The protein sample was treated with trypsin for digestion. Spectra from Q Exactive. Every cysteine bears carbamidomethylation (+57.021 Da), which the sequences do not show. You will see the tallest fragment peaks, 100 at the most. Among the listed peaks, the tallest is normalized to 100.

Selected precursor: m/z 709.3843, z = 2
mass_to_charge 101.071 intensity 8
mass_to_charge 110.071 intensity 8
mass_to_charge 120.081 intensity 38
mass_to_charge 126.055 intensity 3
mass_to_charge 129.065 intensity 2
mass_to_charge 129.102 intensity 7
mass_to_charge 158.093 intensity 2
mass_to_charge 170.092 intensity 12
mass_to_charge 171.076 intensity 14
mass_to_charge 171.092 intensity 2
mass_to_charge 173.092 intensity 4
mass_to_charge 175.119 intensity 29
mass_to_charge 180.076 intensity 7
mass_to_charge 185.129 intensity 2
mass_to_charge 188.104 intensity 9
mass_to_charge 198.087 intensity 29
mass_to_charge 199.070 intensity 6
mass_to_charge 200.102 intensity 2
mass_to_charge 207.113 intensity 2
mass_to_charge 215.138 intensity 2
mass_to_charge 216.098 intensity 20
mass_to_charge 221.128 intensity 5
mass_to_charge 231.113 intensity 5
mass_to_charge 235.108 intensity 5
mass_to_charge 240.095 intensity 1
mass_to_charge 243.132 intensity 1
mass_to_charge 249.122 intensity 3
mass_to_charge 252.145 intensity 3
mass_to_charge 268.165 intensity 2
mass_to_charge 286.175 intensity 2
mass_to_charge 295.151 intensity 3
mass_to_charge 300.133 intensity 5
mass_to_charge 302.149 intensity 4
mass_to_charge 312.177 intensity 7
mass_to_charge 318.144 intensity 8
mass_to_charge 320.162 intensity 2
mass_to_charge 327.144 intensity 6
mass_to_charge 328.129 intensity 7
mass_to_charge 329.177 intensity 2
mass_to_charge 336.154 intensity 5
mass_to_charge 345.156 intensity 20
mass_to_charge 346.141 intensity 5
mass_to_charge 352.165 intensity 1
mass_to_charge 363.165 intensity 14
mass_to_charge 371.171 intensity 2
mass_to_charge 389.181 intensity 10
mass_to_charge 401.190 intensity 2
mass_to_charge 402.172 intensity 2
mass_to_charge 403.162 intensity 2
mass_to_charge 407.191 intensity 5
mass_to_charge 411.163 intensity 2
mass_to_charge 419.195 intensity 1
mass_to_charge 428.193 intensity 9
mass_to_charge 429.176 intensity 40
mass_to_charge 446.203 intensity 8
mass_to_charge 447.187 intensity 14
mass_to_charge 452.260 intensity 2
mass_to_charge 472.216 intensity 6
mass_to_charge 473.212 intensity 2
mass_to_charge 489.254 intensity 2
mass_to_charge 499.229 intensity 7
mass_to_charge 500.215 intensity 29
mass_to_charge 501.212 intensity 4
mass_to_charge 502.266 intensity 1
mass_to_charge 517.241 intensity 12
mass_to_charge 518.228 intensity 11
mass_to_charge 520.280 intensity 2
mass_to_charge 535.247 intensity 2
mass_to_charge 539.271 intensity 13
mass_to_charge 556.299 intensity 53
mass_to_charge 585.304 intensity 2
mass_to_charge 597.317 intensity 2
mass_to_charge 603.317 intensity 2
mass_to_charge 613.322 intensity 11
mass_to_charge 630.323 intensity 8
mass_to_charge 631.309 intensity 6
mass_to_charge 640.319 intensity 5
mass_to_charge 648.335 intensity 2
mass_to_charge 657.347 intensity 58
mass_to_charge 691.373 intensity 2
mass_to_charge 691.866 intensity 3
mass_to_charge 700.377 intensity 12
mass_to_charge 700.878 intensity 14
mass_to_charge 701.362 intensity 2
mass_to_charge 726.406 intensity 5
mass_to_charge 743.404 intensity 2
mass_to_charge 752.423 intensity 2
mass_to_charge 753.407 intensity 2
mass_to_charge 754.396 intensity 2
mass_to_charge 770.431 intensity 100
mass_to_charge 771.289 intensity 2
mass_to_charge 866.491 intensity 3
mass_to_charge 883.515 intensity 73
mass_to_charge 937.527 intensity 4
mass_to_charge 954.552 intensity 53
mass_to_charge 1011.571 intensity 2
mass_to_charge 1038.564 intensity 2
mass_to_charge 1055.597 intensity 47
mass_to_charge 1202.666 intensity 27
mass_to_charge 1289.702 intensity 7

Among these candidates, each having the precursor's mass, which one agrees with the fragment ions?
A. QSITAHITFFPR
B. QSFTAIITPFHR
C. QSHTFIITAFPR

B, peptide QSFTAIITPFHR. Matched b and y ions: 5 for A, 14 for B and 4 for C.

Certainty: confident, 99%
Interpreted peaks:
| m/z | ion |
|---|---|
| 175.119 | y1 |
| 312.177 | y2 |
| 556.299 | y4 |
| 657.347 | y5 |
| 770.431 | y6 |
| 883.515 | y7 |
| 954.552 | y8 |
| 1055.597 | y9 |
| 1202.666 | y10 |
| 1289.702 | y11 |
| 216.098 | b2 |
| 363.165 | b3 |
| 535.247 | b5 |
| 648.335 | b6 |
| 158.093 | y1-17 |
| 295.151 | y2-17 |
| 539.271 | y4-17 |
| 640.319 | y5-17 |
| 752.423 | y6-18 |
| 753.407 | y6-17 |
| 866.491 | y7-17 |
| 937.527 | y8-17 |
| 1038.564 | y9-17 |
| 198.087 | b2-18 |
| 199.070 | b2-17 |
| 345.156 | b3-18 |
| 346.141 | b3-17 |
| 446.203 | b4-18 |
| 447.187 | b4-17 |
| 517.241 | b5-18 |
| 518.228 | b5-17 |
| 630.323 | b6-18 |
| 631.309 | b6-17 |
| 743.404 | b7-18 |
| 613.322 | b11-18^2 |
| 101.071 | a1 |
| 188.104 | a2 |
| 700.377 | p-18^2 |
| 173.092 | internal TA |
| 185.129 | internal AI |
| 207.113 | internal SF-28 |
| 215.138 | internal IT |
| 221.128 | internal FT-28 |
| 231.113 | internal FT-18 |
| 235.108 | internal SF |
| 249.122 | internal FT |
| 268.165 | internal TAI-18 |
| 286.175 | internal TAI |
| 302.149 | internal FTA-18 |
| 318.144 | internal SFT-18 |
| 320.162 | internal FTA |
| 336.154 | internal SFT |
| 407.191 | internal SFTA |
| 110.071 | immonium H |
| 120.081 | immonium F |
| 700.878 | p-18^2 isotope |